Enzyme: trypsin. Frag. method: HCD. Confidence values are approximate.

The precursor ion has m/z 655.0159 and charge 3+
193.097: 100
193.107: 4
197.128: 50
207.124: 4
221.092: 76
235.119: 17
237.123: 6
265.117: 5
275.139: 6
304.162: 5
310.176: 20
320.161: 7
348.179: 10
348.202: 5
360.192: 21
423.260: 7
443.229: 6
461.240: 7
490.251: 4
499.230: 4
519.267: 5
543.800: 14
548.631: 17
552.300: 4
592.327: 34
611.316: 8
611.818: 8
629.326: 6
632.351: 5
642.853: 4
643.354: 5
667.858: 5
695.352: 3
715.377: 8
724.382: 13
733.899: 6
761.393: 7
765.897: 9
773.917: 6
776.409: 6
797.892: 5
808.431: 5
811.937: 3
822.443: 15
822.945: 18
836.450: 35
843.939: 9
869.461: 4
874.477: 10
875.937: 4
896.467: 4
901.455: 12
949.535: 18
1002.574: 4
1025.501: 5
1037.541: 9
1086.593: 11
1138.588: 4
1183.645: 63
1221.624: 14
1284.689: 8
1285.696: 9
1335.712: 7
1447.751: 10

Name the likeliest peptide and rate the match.
1. GYVPVYTPHIGNIELYK: very high, 99%

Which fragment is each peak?
* 193.097 = a2+
* 197.128 = internal VP
* 207.124 = internal PH-CO
* 221.092 = b2+
* 235.119 = internal PH
* 237.123 = internal YT-CO
* 265.117 = internal YT
* 310.176 = y2+
* 320.161 = b3+
* 348.202 = internal PHI
* 360.192 = internal YVP
* 423.260 = y3+
* 461.240 = internal PVYT
* 499.230 = internal YTPH
* 519.267 = internal PHIGN
* 543.800 = y9++
* 548.631 = y14+++
* 552.300 = y4+
* 592.327 = y10++
* 632.351 = internal PHIGNI
* 642.853 = y11++
* 643.354 = y11++ isotope
* 695.352 = internal PVYTPH
* 715.377 = y12-H2O++
* 724.382 = y12++
* 773.917 = y13++
* 822.443 = y14++
* 822.945 = y14++ isotope
* 836.450 = y7+
* 949.535 = y8+
* 1086.593 = y9+
* 1183.645 = y10+
* 1284.689 = y11+
* 1285.696 = y11+ isotope
* 1447.751 = y12+